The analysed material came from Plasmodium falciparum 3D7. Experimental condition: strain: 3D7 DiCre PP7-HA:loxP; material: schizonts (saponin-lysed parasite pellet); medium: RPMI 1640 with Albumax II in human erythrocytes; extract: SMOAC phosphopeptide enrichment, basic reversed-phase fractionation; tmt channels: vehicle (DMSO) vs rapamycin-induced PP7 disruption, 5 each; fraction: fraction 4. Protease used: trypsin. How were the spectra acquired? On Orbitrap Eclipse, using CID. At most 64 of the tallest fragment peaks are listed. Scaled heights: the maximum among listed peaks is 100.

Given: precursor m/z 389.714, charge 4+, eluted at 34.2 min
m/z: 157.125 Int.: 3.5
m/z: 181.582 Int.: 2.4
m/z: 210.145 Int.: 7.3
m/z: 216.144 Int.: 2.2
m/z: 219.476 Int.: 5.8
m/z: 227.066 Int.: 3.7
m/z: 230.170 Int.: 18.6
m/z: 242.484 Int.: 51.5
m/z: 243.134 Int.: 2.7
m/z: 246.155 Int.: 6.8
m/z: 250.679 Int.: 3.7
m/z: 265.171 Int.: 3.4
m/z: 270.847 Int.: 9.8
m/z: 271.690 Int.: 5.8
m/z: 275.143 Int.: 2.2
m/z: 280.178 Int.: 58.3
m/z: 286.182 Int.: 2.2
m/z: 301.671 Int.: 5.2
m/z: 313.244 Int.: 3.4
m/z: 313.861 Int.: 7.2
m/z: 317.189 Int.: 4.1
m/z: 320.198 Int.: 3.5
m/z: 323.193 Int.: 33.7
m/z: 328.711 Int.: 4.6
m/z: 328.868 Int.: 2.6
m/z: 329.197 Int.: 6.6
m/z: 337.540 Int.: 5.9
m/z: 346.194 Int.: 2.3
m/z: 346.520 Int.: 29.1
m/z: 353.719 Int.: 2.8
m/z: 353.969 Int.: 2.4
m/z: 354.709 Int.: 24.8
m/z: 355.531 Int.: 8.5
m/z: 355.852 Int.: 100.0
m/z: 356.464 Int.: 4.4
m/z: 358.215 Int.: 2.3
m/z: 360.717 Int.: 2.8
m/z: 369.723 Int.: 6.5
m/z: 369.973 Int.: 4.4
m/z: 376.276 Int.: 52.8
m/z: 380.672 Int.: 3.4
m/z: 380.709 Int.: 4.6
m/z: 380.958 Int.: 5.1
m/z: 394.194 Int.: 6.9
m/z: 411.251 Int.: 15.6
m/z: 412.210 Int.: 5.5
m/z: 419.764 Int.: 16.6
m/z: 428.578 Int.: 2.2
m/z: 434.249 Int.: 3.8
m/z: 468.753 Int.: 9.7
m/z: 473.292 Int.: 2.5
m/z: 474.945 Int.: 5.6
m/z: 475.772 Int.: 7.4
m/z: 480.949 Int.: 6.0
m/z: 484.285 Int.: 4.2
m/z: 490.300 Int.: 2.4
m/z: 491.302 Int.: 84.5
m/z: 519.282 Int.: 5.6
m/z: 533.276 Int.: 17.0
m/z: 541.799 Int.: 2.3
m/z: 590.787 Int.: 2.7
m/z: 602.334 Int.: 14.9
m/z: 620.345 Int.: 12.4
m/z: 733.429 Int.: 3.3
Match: [+229.1629]-RRNS[+79.9663]LEDK[+229.1629]
Confidence in the match: 0.99
Protein: Adenylyl cyclase beta (PF3D7_0802600, C0H4R1) | Observed mass: 1554.827 Da
Identified fragments:
m/z: 157.125 Int.: 3.5 = ?
m/z: 181.582 Int.: 2.4 = ?
m/z: 210.145 Int.: 7.3 = ?
m/z: 216.144 Int.: 2.2 = ?
m/z: 219.476 Int.: 5.8 = b3^3
m/z: 227.066 Int.: 3.7 = ?
m/z: 230.170 Int.: 18.6 = whole tag
m/z: 242.484 Int.: 51.5 = ?
m/z: 243.134 Int.: 2.7 = LE internal
m/z: 246.155 Int.: 6.8 = y2^2
m/z: 250.679 Int.: 3.7 = ?
m/z: 265.171 Int.: 3.4 = ?
m/z: 270.847 Int.: 9.8 = ?
m/z: 271.690 Int.: 5.8 = b2^2
m/z: 275.143 Int.: 2.2 = b4^3
m/z: 280.178 Int.: 58.3 = ?
m/z: 286.182 Int.: 2.2 = ?
m/z: 301.671 Int.: 5.2 = y3-H2O^2
m/z: 313.244 Int.: 3.4 = ?
m/z: 313.861 Int.: 7.2 = ?
m/z: 317.189 Int.: 4.1 = ?
m/z: 320.198 Int.: 3.5 = b3-NH3^2
m/z: 323.193 Int.: 33.7 = ?
m/z: 328.711 Int.: 4.6 = b3^2
m/z: 328.868 Int.: 2.6 = ?
m/z: 329.197 Int.: 6.6 = ?
m/z: 337.540 Int.: 5.9 = ?
m/z: 346.194 Int.: 2.3 = ?
m/z: 346.520 Int.: 29.1 = ?
m/z: 353.719 Int.: 2.8 = ?
m/z: 353.969 Int.: 2.4 = ?
m/z: 354.709 Int.: 24.8 = ?
m/z: 355.531 Int.: 8.5 = ?
m/z: 355.852 Int.: 100.0 = b6^3
m/z: 356.464 Int.: 4.4 = ?
m/z: 358.215 Int.: 2.3 = y4-H2O^2
m/z: 360.717 Int.: 2.8 = ?
m/z: 369.723 Int.: 6.5 = ?
m/z: 369.973 Int.: 4.4 = ?
m/z: 376.276 Int.: 52.8 = y1
m/z: 380.672 Int.: 3.4 = ?
m/z: 380.709 Int.: 4.6 = ?
m/z: 380.958 Int.: 5.1 = ?
m/z: 394.194 Int.: 6.9 = b7^3
m/z: 411.251 Int.: 15.6 = ?
m/z: 412.210 Int.: 5.5 = b4^2
m/z: 419.764 Int.: 16.6 = b5-H3PO4^2
m/z: 428.578 Int.: 2.2 = ?
m/z: 434.249 Int.: 3.8 = ?
m/z: 468.753 Int.: 9.7 = b5^2
m/z: 473.292 Int.: 2.5 = y2-H2O
m/z: 474.945 Int.: 5.6 = ?
m/z: 475.772 Int.: 7.4 = ?
m/z: 480.949 Int.: 6.0 = ?
m/z: 484.285 Int.: 4.2 = b6-H3PO4^2
m/z: 490.300 Int.: 2.4 = ?
m/z: 491.302 Int.: 84.5 = y2
m/z: 519.282 Int.: 5.6 = p^3
m/z: 533.276 Int.: 17.0 = b6^2
m/z: 541.799 Int.: 2.3 = b7-H3PO4^2
m/z: 590.787 Int.: 2.7 = b7^2
m/z: 602.334 Int.: 14.9 = y3-H2O
m/z: 620.345 Int.: 12.4 = y3
m/z: 733.429 Int.: 3.3 = y4